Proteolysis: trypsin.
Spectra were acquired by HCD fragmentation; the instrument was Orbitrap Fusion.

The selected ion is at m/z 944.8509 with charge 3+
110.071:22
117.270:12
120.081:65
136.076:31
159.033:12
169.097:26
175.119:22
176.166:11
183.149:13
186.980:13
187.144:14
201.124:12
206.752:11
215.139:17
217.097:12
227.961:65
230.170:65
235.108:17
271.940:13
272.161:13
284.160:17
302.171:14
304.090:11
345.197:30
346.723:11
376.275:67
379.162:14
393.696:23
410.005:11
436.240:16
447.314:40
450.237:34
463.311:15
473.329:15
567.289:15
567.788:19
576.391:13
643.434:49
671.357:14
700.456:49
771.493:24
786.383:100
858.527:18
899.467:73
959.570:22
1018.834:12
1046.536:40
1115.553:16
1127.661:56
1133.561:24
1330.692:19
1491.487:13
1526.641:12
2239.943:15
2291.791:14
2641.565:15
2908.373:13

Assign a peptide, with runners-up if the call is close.
[+229.1629]-DPTQDLFSLTLGSTPATSAGPVAK[+229.1629] 0.99

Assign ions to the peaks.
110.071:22 ?
117.270:12 ?
120.081:65 immonium F
136.076:31 ?
159.033:12 ?
169.097:26 internal PA
175.119:22 ?
176.166:11 ?
183.149:13 ?
186.980:13 ?
187.144:14 internal LT-CO
201.124:12 internal SL
206.752:11 ?
215.139:17 internal LT
217.097:12 internal FS-H2O
227.961:65 ?
230.170:65 whole tag
235.108:17 internal FS
271.940:13 ?
272.161:13 internal TLG
284.160:17 internal SLT-H2O
302.171:14 internal SLT
304.090:11 ?
345.197:30 b1
346.723:11 ?
376.275:67 y1
379.162:14 ?
393.696:23 ?
410.005:11 ?
436.240:16 ?
447.314:40 y2
450.237:34 ?
463.311:15 ?
473.329:15 ?
567.289:15 ?
567.788:19 ?
576.391:13 ?
643.434:49 y4
671.357:14 b4
700.456:49 y5
771.493:24 y6
786.383:100 b5
858.527:18 y7
899.467:73 b6
959.570:22 y8
1018.834:12 ?
1046.536:40 b7
1115.553:16 b8-H2O
1127.661:56 y10
1133.561:24 b8
1330.692:19 ?
1491.487:13 ?
1526.641:12 ?
2239.943:15 ?
2291.791:14 ?
2641.565:15 ?
2908.373:13 ?